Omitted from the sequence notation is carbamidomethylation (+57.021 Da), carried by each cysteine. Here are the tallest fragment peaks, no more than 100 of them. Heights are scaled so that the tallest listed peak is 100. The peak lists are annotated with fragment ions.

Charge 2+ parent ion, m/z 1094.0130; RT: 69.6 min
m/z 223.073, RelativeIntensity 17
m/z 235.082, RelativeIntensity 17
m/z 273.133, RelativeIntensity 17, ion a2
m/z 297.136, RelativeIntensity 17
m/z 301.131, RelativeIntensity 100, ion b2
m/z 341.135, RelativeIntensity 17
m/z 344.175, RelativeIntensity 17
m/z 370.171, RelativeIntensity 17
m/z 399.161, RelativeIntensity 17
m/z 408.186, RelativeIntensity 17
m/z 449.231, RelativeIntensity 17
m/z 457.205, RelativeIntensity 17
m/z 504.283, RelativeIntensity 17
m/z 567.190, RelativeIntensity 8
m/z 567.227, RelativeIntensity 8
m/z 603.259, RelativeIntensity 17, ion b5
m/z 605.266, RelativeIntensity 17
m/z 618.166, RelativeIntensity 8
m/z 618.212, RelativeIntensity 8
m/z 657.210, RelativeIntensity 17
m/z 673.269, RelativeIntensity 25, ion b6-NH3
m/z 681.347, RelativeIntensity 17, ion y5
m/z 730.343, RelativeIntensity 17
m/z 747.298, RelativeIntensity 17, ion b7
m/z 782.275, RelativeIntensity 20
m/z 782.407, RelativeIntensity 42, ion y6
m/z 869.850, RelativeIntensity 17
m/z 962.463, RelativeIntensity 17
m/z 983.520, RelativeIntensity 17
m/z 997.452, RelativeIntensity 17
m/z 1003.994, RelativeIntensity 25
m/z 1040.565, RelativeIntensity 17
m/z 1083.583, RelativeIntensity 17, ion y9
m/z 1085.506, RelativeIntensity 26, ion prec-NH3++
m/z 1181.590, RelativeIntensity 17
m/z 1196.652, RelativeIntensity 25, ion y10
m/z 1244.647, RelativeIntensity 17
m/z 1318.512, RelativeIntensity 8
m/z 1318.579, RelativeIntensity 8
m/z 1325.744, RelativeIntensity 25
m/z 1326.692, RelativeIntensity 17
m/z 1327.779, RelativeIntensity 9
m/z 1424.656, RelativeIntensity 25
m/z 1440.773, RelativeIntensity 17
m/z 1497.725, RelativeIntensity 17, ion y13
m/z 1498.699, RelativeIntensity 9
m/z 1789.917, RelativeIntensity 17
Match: YHSSQSGDELTSLTEYLTR (prob. 90%)
PTMs: none; Intensity explained: 36%; Cleavages seen: 8 of 18; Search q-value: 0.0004; Order not fixed by the main ion series: Y1-H2, S3-Q5, D8-E9, T11-L13, E15-R19

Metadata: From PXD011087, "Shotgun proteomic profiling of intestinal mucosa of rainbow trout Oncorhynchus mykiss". The sample was taken from Oncorhynchus mykiss. Recorded for this sample: material: posterior intestinal mucosa; treatment: Yersinia ruckeri biotype 2 (A7959-11) bath exposure; time: 3 days post exposure; extract: FASP tryptic digest. Digest: trypsin. Note that the instrument was TripleTOF 5600.